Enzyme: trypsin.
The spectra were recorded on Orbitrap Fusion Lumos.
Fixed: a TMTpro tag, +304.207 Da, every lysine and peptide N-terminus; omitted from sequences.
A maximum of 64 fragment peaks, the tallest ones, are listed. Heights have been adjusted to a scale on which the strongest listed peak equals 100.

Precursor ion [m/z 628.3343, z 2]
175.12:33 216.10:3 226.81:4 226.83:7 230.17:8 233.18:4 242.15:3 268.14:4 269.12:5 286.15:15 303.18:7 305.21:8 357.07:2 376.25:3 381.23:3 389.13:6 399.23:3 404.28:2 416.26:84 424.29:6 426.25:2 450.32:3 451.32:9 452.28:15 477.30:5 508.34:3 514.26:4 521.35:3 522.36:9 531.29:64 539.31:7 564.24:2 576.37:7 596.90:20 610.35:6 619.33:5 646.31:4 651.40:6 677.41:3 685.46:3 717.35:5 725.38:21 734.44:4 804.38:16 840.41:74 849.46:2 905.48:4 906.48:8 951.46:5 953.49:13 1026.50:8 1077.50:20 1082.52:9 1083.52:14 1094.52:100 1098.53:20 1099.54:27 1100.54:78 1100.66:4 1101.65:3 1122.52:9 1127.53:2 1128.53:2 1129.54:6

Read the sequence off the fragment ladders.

The precursor ion (m/z 628.3343, charge 2+) has a neutral mass of 1254.654 Da.

Here is the y series, read from the C-terminus and starting from water plus a proton (19.018):
y1 175.12: +156.10 = R
y2 303.18: +128.06 = Q
y3 416.26: +113.08 = L/I
y4 531.29: +115.03 = D
y5 646.31: +115.02 = D
y6 717.35: +71.04 = A
y7 804.38: +87.03 = S
Taking the last y ion from MH+ leaves 451.28 = F with the terminal +304.21

b series, reading in from the N-terminus, initial value a proton (1.007):
b1 452.28: +451.27 = F with the terminal +304.21
b2 539.31: +87.03 = S
b3 610.35: +71.04 = A
b4 725.38: +115.03 = D
b5 840.41: +115.03 = D
b6 953.49: +113.08 = L/I
From the last b ion up to MH+ less water: 284.16 = maybe Q + R; order not shown

The matching sequence is FSADDIQR, which has a calculated mass of 1254.653 Da. The steps do not tell L from I, so the letters chosen there are not shown by the ladders.

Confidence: 99%
Assigned peaks:
y1: 175.12
internal-IQ: 242.15
y2-NH3: 286.15
y2: 303.18
tag ion: 305.21
internal-SADD: 389.13
y3-NH3: 399.23
y3: 416.26
a1: 424.29
b1: 452.28
y4-NH3: 514.26
y4: 531.29
b2: 539.31
b3: 610.35
parent-H2O++: 619.33
y5: 646.31
y6: 717.35
b4: 725.38
y7: 804.38
b5: 840.41
b6: 953.49
Probable second peptide in the scan: ATVTGDGLSQEAK, 3+, precursor 629.02. Ions: y1 451.32, b2 477.30, y2 522.36, b3 576.37, y3 651.40, b4 677.41, b5 734.44, b6 849.46, b7 906.48